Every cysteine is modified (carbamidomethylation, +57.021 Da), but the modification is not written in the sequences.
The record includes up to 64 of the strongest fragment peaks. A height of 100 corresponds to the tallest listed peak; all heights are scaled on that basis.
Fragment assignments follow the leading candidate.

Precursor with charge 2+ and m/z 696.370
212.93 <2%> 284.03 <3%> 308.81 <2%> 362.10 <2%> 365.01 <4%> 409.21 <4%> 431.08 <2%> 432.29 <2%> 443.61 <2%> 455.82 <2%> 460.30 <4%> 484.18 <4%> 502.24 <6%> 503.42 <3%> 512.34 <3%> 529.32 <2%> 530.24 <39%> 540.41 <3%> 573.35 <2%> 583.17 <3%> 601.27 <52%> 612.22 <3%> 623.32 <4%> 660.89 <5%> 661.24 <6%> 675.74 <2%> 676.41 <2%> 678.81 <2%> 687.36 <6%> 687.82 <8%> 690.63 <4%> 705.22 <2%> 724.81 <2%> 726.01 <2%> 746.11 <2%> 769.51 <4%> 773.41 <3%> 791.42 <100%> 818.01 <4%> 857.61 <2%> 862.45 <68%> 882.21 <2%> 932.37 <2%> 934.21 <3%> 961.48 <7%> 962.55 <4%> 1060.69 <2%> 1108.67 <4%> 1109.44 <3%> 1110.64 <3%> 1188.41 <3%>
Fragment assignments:
m/z 460.30: y4
m/z 623.32: y5 +Y
m/z 791.42: y7 +PA
m/z 862.45: y8 +A
m/z 961.48: y9 +V
m/z 1108.67: y10 +F
m/z 660.89: y12(2+) +PD
m/z 284.03: b3 +APD
m/z 431.08: b4 +F
m/z 530.24: b5 +V
m/z 601.27: b6 +A
m/z 769.51: b8 +PA
m/z 932.37: b9 +Y
m/z 773.41: y7-18
m/z 512.34: b5-18
m/z 502.24: a5
m/z 573.35: a6
m/z 687.36: prec-18(2+)
m/z 962.55: y9+i
Likeliest peptide: APDFVAPAYQQGK
Confidence in the match: 0.99
Next best: nothing close
Modifications: none | Formula: C64H94N16O19 | Measured neutral mass: 1390.725 Da | Order not shown by the fragments: P2-D3, P7-A8, Q10-K13

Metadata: The sample comes from Desulfococcus multivorans DSM 2059. Cell pellets lysed in urea/thiourea buffer, reduced (DTT), alkylated (iodoacetamide), trypsin in-solution digest; nanoLC trap-column with 25 cm C18, 240-min gradient; captive spray ESI, amaZon speed ETD ion trap, positive mode, top-20 MS/MS. Sample details: strain: 1be1 (DSM 2059); material: cells; extract: whole-cell lysate, tryptic digest (soluble proteins, shotgun). The digest was prepared with trypsin. MS instrument: Bruker Daltonics amaZon series. Fragment masses are of low resolution, good to about 0.5 m/z.